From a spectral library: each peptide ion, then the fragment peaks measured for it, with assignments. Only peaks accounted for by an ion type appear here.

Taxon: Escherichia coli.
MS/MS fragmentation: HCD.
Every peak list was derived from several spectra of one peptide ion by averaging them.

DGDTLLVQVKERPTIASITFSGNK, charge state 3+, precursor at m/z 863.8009
```
120.081; 32% [F immonium]
129.102; 40% [y(1)-H2O]
147.113; 18% [y(1)]
261.156; 11% [y(2)]
288.083; 23% [b(3)]
301.155; 13% [y(3)-NH3]
371.121; 31% [b(4)-H2O]
389.130; 55% [b(4)]
405.210; 15% [y(4)]
474.221; 15% [a(5)]
484.202; 45% [b(5)-H2O]
502.213; 40% [b(5)]
552.277; 11% [y(5)]
615.299; 41% [b(6)]
696.380; 14% [y(13)++]
714.365; 13% [b(7)]
760.903; 12% [y(14)++]
761.402; 14% [y(14)++ M+1]
768.116; 35% [y(21)+++]
824.953; 30% [y(15)++]
825.456; 47% [y(23)+++]
842.422; 29% [b(8)]
858.130; 46% [precursor-NH3+++]
858.451; 24% [precursor-NH3+++ M+1]
874.484; 30% [y(16)++]
874.985; 37% [y(16)++ M+1]
929.511; 12% [y(17)-H2O++]
929.999; 35% [y(17)-NH3++]
938.519; 79% [y(17)++]
979.534; 14% [y(18)-NH3++]
988.054; 96% [y(18)++]
1044.591; 100% [y(19)++]
1101.143; 40% [y(20)++]
```
Reliability: 99%

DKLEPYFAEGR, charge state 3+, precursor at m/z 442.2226
```
120.081; 100% [F immonium]
136.076; 47% [Y immonium]
158.095; 6% [y(1)-NH3]
175.119; 10% [y(1)]
215.115; 6% [y(2)-NH3]
226.119; 3% [b(2)-H2O]
232.141; 24% [y(2)]
244.130; 4% [b(2)]
290.150; 5% [y(5)++]
339.204; 6% [b(3)-H2O]
348.156; 6% [int(FAE)]
357.214; 4% [b(3)]
361.184; 18% [y(3)]
432.221; 41% [y(4)]
468.246; 5% [b(4)-H2O]
486.258; 12% [b(4)]
565.299; 18% [b(5)-H2O]
579.290; 33% [y(5)]
583.310; 11% [b(5)]
728.362; 3% [b(6)-H2O]
742.354; 4% [y(6)]
746.373; 8% [b(6)]
```
Reliability: 99%